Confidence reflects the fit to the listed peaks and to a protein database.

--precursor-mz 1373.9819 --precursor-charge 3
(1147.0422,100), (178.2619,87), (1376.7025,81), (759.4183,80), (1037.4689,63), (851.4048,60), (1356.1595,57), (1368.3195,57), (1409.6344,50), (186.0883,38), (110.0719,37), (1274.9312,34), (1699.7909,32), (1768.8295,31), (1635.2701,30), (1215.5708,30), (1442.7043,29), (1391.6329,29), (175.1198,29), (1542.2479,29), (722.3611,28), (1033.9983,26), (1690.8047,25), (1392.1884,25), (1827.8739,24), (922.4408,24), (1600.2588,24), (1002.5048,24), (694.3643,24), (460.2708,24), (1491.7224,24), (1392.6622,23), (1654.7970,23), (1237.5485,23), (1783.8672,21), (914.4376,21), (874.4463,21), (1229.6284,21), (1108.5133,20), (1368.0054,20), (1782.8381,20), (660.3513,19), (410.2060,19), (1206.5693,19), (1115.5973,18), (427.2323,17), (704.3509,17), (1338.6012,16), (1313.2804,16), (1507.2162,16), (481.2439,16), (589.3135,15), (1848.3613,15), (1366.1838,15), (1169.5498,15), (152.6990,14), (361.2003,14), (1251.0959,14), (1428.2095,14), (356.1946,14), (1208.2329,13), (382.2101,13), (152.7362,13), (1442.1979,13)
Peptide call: ANIGAASHEADAETAPLAHPEHFQYDFNLQDVAEVWR (high)
Modified residues: none; Calculated mass: 4118.9147 Da; Precursor mass error: +2.2 ppm; Share of listed intensity explained: 78%; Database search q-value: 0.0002; Source protein: Probable 6-phosphogluconate dehydrogenase protein (RHE_CH03488, Q2K4J2); Protein positions: 215-251; Neutral mass: 4118.924 Da; Order taken from the database: A1-N2, I3-G4, A6-H8, P16-L17, P20-E21, H22-F23
Ion assignments: 110.07 imm. H | 175.12 y1 | 186.09 b2 | 356.19 b4 | 361.20 y2 | 410.21 b5-NH3 | 427.23 b5 | 460.27 y3 | 481.24 b6-NH3 | 589.31 y4 | 660.35 y5 | 694.36 a8 | 704.35 b8-H2O | 722.36 b8 | 759.42 y6 | 851.40 b9 | 874.45 y7 | 914.44 b19²⁺ | 922.44 b10 | 1002.50 y8 | 1034.00 y16²⁺ | 1037.47 b11 | 1108.51 b12 | 1115.60 y9 | 1147.04 y18²⁺ | 1169.55 b23²⁺ | 1206.57 y19-H2O²⁺ | 1215.57 y19²⁺ | 1229.63 y10 | 1237.55 b13 | 1251.10 y20²⁺ | 1338.60 b14 | 1356.16 y22²⁺ | 1368.32 parent-NH3³⁺ | 1376.70 y11 | 1391.63 b15-H2O | 1409.63 b15 | 1442.20 y24²⁺ | 1442.70 y24²⁺ isotope | 1491.72 y12 | 1542.25 y26²⁺ | 1635.27 y28²⁺ | 1654.80 y13 | 1690.80 b18 | 1699.79 y29²⁺ | 1782.84 y14 | 1827.87 b19

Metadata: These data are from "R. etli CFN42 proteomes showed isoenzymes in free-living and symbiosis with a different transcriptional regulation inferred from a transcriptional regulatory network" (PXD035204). The sample was sourced from Rhizobium etli CFN 42. Proteins were cut into peptides with trypsin. MS instrument: LTQ | fragmentation: HCD.